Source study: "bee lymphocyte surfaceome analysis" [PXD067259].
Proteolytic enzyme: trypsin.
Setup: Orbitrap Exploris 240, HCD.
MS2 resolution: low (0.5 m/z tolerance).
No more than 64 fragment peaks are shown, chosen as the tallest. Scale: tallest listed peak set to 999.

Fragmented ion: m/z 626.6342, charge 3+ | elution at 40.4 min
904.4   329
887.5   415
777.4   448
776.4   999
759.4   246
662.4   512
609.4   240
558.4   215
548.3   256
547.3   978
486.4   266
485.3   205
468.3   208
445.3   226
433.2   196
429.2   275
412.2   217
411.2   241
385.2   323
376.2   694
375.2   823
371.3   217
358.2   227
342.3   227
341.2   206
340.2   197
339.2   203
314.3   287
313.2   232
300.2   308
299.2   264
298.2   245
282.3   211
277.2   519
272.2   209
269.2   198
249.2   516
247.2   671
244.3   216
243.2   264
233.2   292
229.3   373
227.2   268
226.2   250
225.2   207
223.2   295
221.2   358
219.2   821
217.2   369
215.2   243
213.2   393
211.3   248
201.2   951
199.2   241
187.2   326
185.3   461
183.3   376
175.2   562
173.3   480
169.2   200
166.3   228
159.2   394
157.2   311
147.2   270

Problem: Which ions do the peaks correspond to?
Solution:
ion	m/z
y1 +R	175.2
y3 +AE	375.2
y5 +GD	547.3
y6 +D	662.4
y7 +N	776.4
y8 +Q	904.4
b2 +VF	247.2
y1-H2O	157.2
y7-NH3	759.4
b2-H2O	229.3
a2	219.2
b3-H2O or y3-NH3	358.2
y5 iso1	548.3
y7 iso1	777.4

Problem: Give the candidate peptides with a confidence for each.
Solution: VFEVSLADLQNDGDAER
ID confidence: 0.99
Next best: none